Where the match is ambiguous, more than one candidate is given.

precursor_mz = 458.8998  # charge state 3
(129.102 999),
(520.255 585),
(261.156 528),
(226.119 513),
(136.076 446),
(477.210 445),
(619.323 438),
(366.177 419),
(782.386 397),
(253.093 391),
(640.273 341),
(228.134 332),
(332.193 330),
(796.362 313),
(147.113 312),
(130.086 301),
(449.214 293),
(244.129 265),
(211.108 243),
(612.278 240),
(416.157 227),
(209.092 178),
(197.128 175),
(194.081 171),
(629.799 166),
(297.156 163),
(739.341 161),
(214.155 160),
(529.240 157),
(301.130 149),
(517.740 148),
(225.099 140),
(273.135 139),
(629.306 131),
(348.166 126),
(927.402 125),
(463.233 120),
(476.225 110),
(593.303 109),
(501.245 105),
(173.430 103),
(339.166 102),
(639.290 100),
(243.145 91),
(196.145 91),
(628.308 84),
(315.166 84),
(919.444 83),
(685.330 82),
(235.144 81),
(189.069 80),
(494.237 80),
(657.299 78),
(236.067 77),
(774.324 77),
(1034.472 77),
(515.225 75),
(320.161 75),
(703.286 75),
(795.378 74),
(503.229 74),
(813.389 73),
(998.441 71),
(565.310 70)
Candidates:
1. VQIDHYVGMANK, probability 99%
Monoisotopic mass: 1373.6762 Da
Error: +1.0 ppm
Explained intensity: 66%
Bonds covered: 10 of 11
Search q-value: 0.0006
Order taken from the database: V1-Q2
Peak labels: {"129.102": "y1-H2O", "130.086": "y1-NH3", "136.076": "imm. Y", "147.113": "y1", "189.069": "internal GM", "211.108": "b2-NH3", "225.099": "internal DH-CO", "228.134": "b2", "243.145": "y2-H2O", "244.129": "y2-NH3", "253.093": "internal DH", "261.156": "y2", "273.135": "internal HY-CO", "297.156": "b5++", "301.130": "internal HY", "315.166": "y3-NH3", "320.161": "internal YVG", "332.193": "y3", "366.177": "internal IDH", "416.157": "internal DHY", "463.233": "y4", "494.237": "internal QIDH", "503.229": "y5-NH3", "515.225": "internal DHYV", "517.740": "y9++", "520.255": "y5", "529.240": "internal IDHY", "565.310": "a5", "593.303": "b5", "619.323": "y6", "629.306": "y11-H2O++", "629.799": "y11-NH3++", "739.341": "b6-NH3", "782.386": "y7", "919.444": "y8", "1034.472": "y9"}

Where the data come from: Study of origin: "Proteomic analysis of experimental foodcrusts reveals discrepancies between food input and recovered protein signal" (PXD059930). Enzyme used for proteolysis: trypsin. Fragmentation was carried out by HCD, with Orbitrap Fusion as the instrument.